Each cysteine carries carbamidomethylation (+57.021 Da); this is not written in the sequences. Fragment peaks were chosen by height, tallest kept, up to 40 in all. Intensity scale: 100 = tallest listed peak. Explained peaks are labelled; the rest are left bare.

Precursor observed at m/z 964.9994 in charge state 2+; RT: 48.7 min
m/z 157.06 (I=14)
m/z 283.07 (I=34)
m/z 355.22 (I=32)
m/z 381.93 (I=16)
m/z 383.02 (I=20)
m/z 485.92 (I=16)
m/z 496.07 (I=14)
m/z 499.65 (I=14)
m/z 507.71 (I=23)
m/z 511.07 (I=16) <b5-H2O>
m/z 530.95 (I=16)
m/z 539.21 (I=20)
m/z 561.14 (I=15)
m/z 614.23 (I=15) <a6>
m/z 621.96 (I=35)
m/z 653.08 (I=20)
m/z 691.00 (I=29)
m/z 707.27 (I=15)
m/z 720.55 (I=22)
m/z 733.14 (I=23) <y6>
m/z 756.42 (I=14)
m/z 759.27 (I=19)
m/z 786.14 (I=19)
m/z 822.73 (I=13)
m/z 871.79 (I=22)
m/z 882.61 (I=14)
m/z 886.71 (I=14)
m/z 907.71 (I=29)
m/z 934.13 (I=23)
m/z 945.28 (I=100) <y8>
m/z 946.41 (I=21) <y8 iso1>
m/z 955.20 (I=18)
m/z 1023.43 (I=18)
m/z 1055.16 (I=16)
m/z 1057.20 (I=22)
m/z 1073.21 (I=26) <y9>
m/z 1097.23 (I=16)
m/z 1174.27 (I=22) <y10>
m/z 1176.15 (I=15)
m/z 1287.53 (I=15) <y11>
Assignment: EVAQTILTQPDQLTESR, probability 90%
Mods: none | Formula: C81H137N23O31 | Theoretical neutral mass: 1927.9851 Da | Error: -0.4 ppm | Intensity explained: 28% | Cleavages seen: 5 of 16 | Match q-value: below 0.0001 | Source protein: Integrator complex subunit 1 (IntS1, Q9W1C5) | Precursor neutral mass: 1927.984 Da | Stretches of unproven order: E1-I6, P10-D11, Q12-R17

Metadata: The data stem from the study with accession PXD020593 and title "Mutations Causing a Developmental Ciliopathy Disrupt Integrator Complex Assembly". Species in the dataset: Drosophila melanogaster and Homo sapiens. The sample: strain: S2. Protein digestion was performed with trypsin. MS instrument: Orbitrap Fusion. The fragment scans are low resolution (about ±0.5 m/z).